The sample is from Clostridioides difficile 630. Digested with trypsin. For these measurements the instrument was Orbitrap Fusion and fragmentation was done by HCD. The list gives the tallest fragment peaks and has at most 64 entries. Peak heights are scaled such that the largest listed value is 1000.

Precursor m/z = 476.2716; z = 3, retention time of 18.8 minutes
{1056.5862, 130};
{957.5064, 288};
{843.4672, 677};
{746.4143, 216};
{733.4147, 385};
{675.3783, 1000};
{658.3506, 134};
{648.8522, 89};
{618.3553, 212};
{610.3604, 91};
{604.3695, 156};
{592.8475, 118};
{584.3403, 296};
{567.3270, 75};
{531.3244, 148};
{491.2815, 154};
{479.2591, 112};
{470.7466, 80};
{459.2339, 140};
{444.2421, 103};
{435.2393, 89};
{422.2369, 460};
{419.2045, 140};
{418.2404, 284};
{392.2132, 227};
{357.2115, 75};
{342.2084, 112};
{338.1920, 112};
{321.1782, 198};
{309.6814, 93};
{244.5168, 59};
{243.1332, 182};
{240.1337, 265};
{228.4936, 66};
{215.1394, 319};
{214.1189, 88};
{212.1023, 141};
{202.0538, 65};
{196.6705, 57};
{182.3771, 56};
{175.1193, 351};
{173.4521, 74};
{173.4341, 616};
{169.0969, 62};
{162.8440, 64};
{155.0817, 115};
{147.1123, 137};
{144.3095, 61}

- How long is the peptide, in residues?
  Residues: 13.

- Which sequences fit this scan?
  LEKVNPAGSIKDR (prob. 99%)

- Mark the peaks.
  int(PA) (169.0969) | y1 (175.1193) | int(NP) (212.1023) | int(VN) (214.1189) | a2 (215.1394) | b2 (243.1332) | y5++ (309.6814) | y6++ (338.1920) | int(EKV) (357.2115) | y3 (418.2404) | y8++ (422.2369) | int(SIKD) (444.2421) | y9-NH3++ (470.7466) | y9++ (479.2591) | y4 (531.3244) | b5 (584.3403) | y5 (618.3553) | y12-NH3++ (648.8522) | y6-NH3 (658.3506) | y6 (675.3783) | y7 (746.4143) | y8 (843.4672) | y9 (957.5064) | y10 (1056.5862)
Another precursor seems to contribute: AM(ox)ELVASSK, charge 2, m/z 476.24; its peaks: y1 (147.1123) | y3 (321.1782) | y4 (392.2132) | y5 (491.2815) | y6 (604.3695)